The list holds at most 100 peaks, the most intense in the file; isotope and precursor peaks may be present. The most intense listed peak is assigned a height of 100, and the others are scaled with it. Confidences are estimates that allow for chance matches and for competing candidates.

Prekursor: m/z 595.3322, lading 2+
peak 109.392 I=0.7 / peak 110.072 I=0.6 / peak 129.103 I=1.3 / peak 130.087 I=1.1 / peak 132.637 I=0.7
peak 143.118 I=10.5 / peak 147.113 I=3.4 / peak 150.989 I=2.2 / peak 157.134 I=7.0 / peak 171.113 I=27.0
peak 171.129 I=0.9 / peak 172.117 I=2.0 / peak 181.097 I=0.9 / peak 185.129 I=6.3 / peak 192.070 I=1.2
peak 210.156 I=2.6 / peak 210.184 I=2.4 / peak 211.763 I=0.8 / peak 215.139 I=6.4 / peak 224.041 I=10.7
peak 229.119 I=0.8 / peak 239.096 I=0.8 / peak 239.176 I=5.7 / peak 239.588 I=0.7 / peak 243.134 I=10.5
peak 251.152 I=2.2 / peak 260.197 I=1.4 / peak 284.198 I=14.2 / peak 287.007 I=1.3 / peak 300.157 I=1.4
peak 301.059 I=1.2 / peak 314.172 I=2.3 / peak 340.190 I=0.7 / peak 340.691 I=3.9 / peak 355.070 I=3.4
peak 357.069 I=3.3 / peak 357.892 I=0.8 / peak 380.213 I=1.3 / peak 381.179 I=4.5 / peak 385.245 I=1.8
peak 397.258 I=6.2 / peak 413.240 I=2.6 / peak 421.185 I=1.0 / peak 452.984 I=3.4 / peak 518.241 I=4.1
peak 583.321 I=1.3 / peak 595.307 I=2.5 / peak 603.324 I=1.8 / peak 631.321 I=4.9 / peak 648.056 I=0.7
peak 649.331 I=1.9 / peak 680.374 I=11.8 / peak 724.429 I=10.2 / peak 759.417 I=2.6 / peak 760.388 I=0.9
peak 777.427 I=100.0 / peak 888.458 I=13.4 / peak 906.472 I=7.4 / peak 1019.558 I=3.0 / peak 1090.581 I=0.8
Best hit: VAIEPPADHIK
Assignment confidence: 0.99
Modified residues: none; Molecular formula: C54H88N14O16; Share of listed intensity explained: 81%; Protein match: Uncharacterized protein YdcI (ydcI, O31489); Precursor neutral mass: 1188.650 Da
Peak labels: immonium H = 110.07 | y1-H2O = 129.10 | y1-NH3 = 130.09 | a2 = 143.12 | y1 = 147.11 | internal AI-CO = 157.13 | b2 = 171.11 | b2 isotope = 172.12 | internal AI = 185.13 | internal IE-CO = 215.14 | internal IE = 243.13 | internal HI = 251.15 | y2 = 260.20 | b3 = 284.20 | internal AIE = 314.17 | internal IEP = 340.19 | y6^2 = 340.69 | y7-H2O^2 = 380.21 | internal PPAD = 381.18 | a4 = 385.25 | y3 = 397.26 | b4 = 413.24 | internal PADH = 421.19 | internal PPADH = 518.24 | y5 = 583.32 | internal PPADHI = 631.32 | y6 = 680.37 | y7-H2O = 759.42 | y7 = 777.43 | y8-H2O = 888.46 | y8 = 906.47 | y9 = 1019.56

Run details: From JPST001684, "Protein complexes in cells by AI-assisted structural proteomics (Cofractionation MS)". The sample was prepared from Bacillus subtilis subsp. subtilis str. 168. Recorded for this sample: strain: 168. enzyme=trypsin. MS/MS acquired on Q Exactive.